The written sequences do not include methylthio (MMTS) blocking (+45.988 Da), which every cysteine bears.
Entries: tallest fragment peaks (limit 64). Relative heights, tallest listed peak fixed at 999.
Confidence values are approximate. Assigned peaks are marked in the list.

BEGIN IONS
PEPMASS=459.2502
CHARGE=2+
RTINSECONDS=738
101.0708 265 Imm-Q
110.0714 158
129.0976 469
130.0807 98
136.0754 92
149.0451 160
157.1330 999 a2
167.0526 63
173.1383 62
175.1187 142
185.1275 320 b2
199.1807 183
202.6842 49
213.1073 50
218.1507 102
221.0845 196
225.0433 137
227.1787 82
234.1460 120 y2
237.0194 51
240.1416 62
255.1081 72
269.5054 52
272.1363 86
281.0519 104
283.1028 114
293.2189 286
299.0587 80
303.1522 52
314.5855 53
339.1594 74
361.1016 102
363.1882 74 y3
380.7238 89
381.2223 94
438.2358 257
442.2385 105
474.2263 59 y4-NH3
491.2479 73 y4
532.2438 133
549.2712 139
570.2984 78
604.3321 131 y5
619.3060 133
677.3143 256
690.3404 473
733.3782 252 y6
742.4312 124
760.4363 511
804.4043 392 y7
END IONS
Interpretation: LAELQESK (prob. 99%)
Elemental formula: C39H68N10O15; Protein match: Glucosidase 2 subunit beta (PRKCSH, A0AAD8CLY4); Measured neutral mass: 916.486 Da; Order taken from the database: S7-K8

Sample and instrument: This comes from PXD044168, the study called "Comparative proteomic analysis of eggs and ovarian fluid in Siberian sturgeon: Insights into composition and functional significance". Material from Acipenser baerii was analysed. Protease for the digest: trypsin. Measured on Orbitrap Exploris 480.